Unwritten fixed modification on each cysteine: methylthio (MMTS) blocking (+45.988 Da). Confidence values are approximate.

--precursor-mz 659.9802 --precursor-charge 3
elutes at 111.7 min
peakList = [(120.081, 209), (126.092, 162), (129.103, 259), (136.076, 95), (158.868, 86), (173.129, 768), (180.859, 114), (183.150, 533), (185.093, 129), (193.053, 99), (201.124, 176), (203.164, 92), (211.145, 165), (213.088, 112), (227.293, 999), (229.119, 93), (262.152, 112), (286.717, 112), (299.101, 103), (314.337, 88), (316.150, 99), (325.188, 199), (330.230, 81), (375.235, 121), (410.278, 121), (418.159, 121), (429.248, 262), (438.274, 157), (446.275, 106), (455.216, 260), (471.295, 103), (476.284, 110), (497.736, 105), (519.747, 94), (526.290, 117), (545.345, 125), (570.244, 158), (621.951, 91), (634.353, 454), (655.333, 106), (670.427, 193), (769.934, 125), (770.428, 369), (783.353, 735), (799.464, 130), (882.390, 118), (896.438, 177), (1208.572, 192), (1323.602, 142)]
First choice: SIDPLEDPSQLCSATLSR
Est. probability: 99%
Modified residues: only the fixed ones
Chemical formula: C81H136N22O31S2
Theoretical neutral mass: 1976.9183 Da
Mass error: +0.2 ppm
Explained intensity: 37%
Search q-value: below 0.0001
Stretches of unproven order: S1-I2, P4-L5, P8-Q10, S13-A14, S17-R18
Peaks accounted for: 173.129 a2 | 201.124 b2 | 262.152 y2 | 316.150 b3 | 375.235 y3 | 455.216 internal-DPLE | 476.284 y4 | 526.290 b5 | 634.353 y6 | 655.333 b6 | 783.353 y7 | 896.438 y8 | 1208.572 y11 | 1323.602 y12

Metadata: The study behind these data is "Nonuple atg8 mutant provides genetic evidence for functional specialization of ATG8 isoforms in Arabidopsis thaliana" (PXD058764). In terms of species, the sample is from Arabidopsis thaliana. Experimental condition: strain: Col-0; material: seedlings, 7-day-old; extract: streptavidin pull-down of biotinylated proteins, on-bead trypsin digest. Cleavage enzyme: trypsin. Instrument used: Orbitrap Exploris 480. Fragmentation used: HCD.